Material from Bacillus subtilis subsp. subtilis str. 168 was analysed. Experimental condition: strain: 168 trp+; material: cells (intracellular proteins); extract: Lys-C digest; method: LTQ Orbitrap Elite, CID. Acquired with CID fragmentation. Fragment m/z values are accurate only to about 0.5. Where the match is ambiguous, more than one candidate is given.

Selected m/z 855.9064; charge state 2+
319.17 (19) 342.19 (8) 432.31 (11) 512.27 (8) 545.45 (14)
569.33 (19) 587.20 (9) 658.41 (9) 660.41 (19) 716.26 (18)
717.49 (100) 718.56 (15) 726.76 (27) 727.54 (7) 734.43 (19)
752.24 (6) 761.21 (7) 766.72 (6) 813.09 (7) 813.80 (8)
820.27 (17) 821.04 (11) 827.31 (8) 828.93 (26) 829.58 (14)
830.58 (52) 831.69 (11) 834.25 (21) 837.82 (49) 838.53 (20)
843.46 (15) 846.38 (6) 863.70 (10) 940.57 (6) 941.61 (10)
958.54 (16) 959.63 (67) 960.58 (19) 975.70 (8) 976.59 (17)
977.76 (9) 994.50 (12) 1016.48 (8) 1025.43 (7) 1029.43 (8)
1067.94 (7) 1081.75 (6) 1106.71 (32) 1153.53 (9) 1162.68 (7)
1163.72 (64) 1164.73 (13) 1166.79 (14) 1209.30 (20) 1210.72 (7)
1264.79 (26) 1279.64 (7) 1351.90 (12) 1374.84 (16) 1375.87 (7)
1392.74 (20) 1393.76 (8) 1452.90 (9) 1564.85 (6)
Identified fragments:
- y3, 319.17
- y4, 432.31
- y5, 545.45
- y6, 660.41
- y7, 717.49
- y8, 830.58
- y9, 959.63
- y10, 1106.71
- y11, 1163.72
- y12, 1264.79
- y13, 1351.90
- y14, 1452.90
- b9, 994.50
- b12, 1279.64
- b13, 1392.74
- y9-H2O, 941.61
- b3-H2O, 342.19
- b6-H2O, 587.20
- b7-H2O, 734.43
- b9-H2O, 976.59
- b13-H2O, 1374.84
- y7 M+1, 718.56
- y8 M+1, 831.69
- y9 M+1, 960.58
- b9-H2O M+1, 977.76
- y11 M+1, 1164.73
- b13 M+1, 1393.76
Suggested sequence: EETSTGFQ[Deamidated]LGDLIGDK
Probability correct: 99%
PTMs: deamidation on Q8
Monoisotopic mass: 1709.7996 Da
Precursor mass error: -0.8 ppm
Intensity explained: 58%
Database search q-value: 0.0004
Protein: Small ribosomal subunit protein bS1 homolog (ypfD, P38494)
Location: 362-377
Species: Bacillus subtilis